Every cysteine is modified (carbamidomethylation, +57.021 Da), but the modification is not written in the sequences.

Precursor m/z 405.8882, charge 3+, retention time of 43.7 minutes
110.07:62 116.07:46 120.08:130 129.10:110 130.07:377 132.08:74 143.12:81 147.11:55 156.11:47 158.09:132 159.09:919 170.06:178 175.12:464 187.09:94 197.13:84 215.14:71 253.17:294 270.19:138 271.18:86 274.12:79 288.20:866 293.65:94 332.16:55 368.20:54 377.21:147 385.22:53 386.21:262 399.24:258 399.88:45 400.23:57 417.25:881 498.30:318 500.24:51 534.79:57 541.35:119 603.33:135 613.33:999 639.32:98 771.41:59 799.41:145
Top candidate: LRLDDWELR
Match confidence: almost certain, 99%
Modifications: none | Theoretical neutral mass: 1214.6408 Da | Precursor error: +1.6 ppm | Explained intensity: 71% | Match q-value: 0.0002 | Precursor neutral mass: 1214.643 Da | Order not shown by the fragments: L1-R2, L3-D4
Fragment ions:
- 158.09: y1-NH3
- 159.09: imm. W
- 175.12: y1
- 253.17: b2-NH3
- 270.19: b2
- 271.18: y2-NH3
- 288.20: y2
- 293.65: y4-NH3++
- 385.22: int(RLD)
- 399.24: y3-H2O
- 399.88: p-H2O+++
- 417.25: y3
- 498.30: b4
- 500.24: int(RLDD)
- 603.33: y4
- 613.33: b5
- 799.41: b6

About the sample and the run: For digestion, trypsin was used. Instrument used: Orbitrap Fusion Lumos. Fragmentation used: HCD.